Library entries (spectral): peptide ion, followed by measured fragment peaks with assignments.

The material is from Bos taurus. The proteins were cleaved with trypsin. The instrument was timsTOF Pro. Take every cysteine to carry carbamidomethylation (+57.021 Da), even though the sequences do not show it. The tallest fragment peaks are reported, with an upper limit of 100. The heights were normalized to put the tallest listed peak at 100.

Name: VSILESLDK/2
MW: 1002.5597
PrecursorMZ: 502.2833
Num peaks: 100
204.1358 2
215.1418 4
243.1333 4 internal LE
244.1285 3 y2-H2O
245.1109 2 y2-NH3
252.0458 2
262.1321 2
265.9981 3
280.1739 2
286.1751 3
289.1128 2
300.1886 2 b3
320.8037 1
330.1556 2
330.1756 2
336.7194 2
341.1718 3
343.2023 2
364.7293 2
366.2004 1
375.2212 3 y3
381.1718 2
383.2287 3
385.1864 1
388.9681 1
401.7512 2
401.7701 3
403.7714 1
409.2807 2
409.7319 4
420.7785 1
425.7312 2
426.2368 2
427.1794 4
436.0385 2
443.2429 2 internal SILE
444.2419 5 y4-H2O
445.1328 2
445.1858 2 internal ESLD
449.7334 2
454.2305 2
461.8700 2
462.2520 19 y4
467.7610 2
487.1787 1
490.1712 3
493.2739 2 prec-H2O 2+
494.2545 4
510.3250 3
528.3425 2
530.2791 2
540.2595 1
558.2670 1
558.2820 2
573.2809 20 y5-H2O
585.3023 1
591.2936 44 y5
591.3154 4
598.3602 2
601.2755 1
615.3661 1
622.7587 2
644.3121 2
659.2058 2
668.3496 2
669.3406 2
671.3539 7
682.2900 2
685.1891 1
686.3735 2
687.3818 2
692.2488 2
703.2331 2
703.2747 1
704.3329 2
704.3756 100 y6
706.4178 2
714.3710 1
724.2772 2
727.2682 1
732.3931 1
742.4274 2 b7
752.3618 1
771.2902 1
799.4507 2 y7-H2O
817.4608 34 y7
817.4899 1
818.4808 3
819.4397 2
837.3517 2
840.4447 2
860.4299 1
868.4730 1
886.4735 3 y8-H2O
904.4929 85 y8
904.5284 4
907.7686 1
914.4758 3
933.4215 1
966.4151 1
Reliability: very strong, 99%

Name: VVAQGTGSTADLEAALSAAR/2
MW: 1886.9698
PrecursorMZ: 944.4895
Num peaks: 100
242.1500 3
313.1488 4
315.1472 2
325.1499 2
343.1558 3
351.1640 2
391.1888 2
398.2304 2 b4
404.2354 2
415.1888 3
454.1937 2
456.2577 2
472.1970 3
480.1884 2
482.3761 3
503.2784 2
510.3022 6
517.3045 6 y5
528.3116 3 a6
538.2929 5 b6-H2O
539.2744 2 b6-NH3
548.2498 3
556.3032 5 b6
576.2384 2
578.2872 2
588.3396 10 y6
595.8122 3
596.2973 4 b7-NH3
601.3294 2
628.2888 3
636.8200 3
657.3286 4
659.3759 15 y7
671.8375 2
674.2983 2
680.3512 3
703.3372 2
703.6787 3
713.2969 2
718.3429 2
721.5073 3
737.3612 2 y16-NH3 2+
746.3743 4
756.5243 3
760.7502 2
770.3266 2
778.3279 2
784.3900 2 b9-NH3
788.4219 11 y8
791.8981 3
792.8839 3
801.3995 18 b9
809.8984 12 y17 2+
811.4037 2
812.7955 2
816.3632 2
816.9287 4
829.4363 2
836.9059 10 y18-NH3 2+
838.3979 4
845.6062 2
854.4344 5 b10-H2O
870.0889 3
872.4366 5 b10
877.9397 2
887.4951 2
889.4236 2
891.3589 2
895.3439 2
901.5171 11 y9
903.1565 2
930.2289 3
936.3330 4
936.9783 4
946.4542 13
984.4910 3
987.4680 7 b11
988.5405 4
1016.5306 10 y10
1016.8171 2
1026.5198 3
1087.5656 8 y11
1100.5427 2 b12
1188.6063 11 y12
1191.6210 3
1211.5771 2 b13-H2O
1229.5890 2 b13
1232.6085 2
1332.6509 5 y14
1334.6689 2
1433.7170 4 y15
1468.7393 2
1490.7461 3 y16
1491.7340 7
1572.7649 2
1689.8254 20 y18
1852.9381 9
1869.9589 14
1887.9572 100 prec
2831.2888 7
Reliability: very strong, 99%

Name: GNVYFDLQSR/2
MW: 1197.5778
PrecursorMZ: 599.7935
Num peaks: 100
207.1443 3
227.0682 3
236.1469 2
262.1514 5 y2
271.1396 3 b3
272.1390 3
279.7927 5
284.1570 3
290.1096 3
306.0916 4
311.1400 2
319.1352 4
320.8009 3
324.7932 3
329.1036 3
339.1674 3
340.0385 3
341.2133 9
345.1017 3
352.1270 3
355.1658 4
356.0898 3
367.7863 60
369.7826 75
380.6047 3
381.7177 3
383.6931 4
392.1896 2
398.7289 3
410.7816 5
411.1318 2
420.1377 3
420.6496 3
426.1591 3 internal YFD
427.7491 3
441.7199 11
458.7702 5
459.7227 9
463.6266 2
470.2267 4
471.6955 3
481.6452 2
490.2581 2
496.1241 3
496.2290 3
500.7274 3
503.2678 3
503.2885 25 y4
504.6603 2
504.6920 3
511.2469 2
512.7856 3
516.2444 5
517.7106 27
522.6439 6
528.7360 2
531.7410 6
551.2617 2
572.2983 3
574.7692 3
577.1360 2
591.2823 2 prec-NH3 2+
613.1749 3
616.2547 4
618.3157 41 y5
624.7394 6
639.3112 4
641.2463 3
641.2901 3
650.2651 3
654.2598 2
658.3852 6
667.3066 3
673.3711 4
680.2283 3
688.2962 3
690.4031 3
723.2590 3
736.3424 3
747.3649 2 y6-H2O
754.8839 3
763.2819 3
765.3804 100 y6
779.3534 2
791.3634 3 b7-H2O
804.4360 4
844.4213 3
866.5720 2
884.5279 4
909.3532 3
910.4388 3 y7-H2O
920.2407 2
928.4437 74 y7
929.5058 3
952.4807 4
982.4843 2
1027.5117 17 y8
1053.4259 2
1054.5679 5
1096.4622 3
Reliability: very strong, 99%

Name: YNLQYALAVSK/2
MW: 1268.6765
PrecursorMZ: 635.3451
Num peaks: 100
234.1461 13 y2
250.1548 8
251.1244 8
258.1053 7
264.1677 7
278.1161 27 b2
280.0900 9
289.1878 10
313.1852 7
327.1241 8
328.4888 12
333.2115 14 y3
357.1743 21
363.2018 9 a3
366.1827 7
390.2114 7
391.1973 14 b3
391.2296 8
401.2859 7
431.1796 9
437.1710 8
448.7786 13
451.1670 8
462.6706 9
466.1631 10
479.7623 9
485.2388 9
487.7062 9
488.1919 8
495.7679 13
496.7929 8 y9 2+
498.6497 9
500.2009 8
500.2606 10
502.1627 15
507.2146 7
512.7968 7
513.2698 8
515.7740 12
517.3315 19 y5
524.6532 11
525.2720 8
529.7987 10
530.2651 17
541.2789 7
541.7466 9
544.8066 9 y10-H2O 2+
548.2650 8
556.2622 8
559.2924 9
579.3116 8
581.7824 7
584.8432 8
588.3664 20 y6
589.3370 7
593.8250 10
600.6871 8
600.8718 8
609.2891 10
613.8056 9
626.7866 12
626.8220 9 prec-NH3 2+
628.3367 9
651.3498 21
660.3618 27
663.3740 7
680.3641 9
708.3737 8
718.4101 8
727.9001 10
734.4117 10 y7-NH3
751.4254 100 y7
773.4457 17
775.3916 8
777.4045 7
797.4353 10
813.4860 15
820.4523 11
827.4031 7
853.4844 10
858.4741 7
859.4512 10
861.4727 16 y8-H2O
862.5372 7
864.3737 10
879.4885 32 y8
888.4610 9
889.4721 17
897.4794 9
908.4940 21
925.5562 8
926.4724 8
926.5631 10
943.5830 7
957.5154 22
992.5684 14 y9
993.5822 20
999.4991 14
1028.5614 8
1068.6039 7
Reliability: very strong, 99%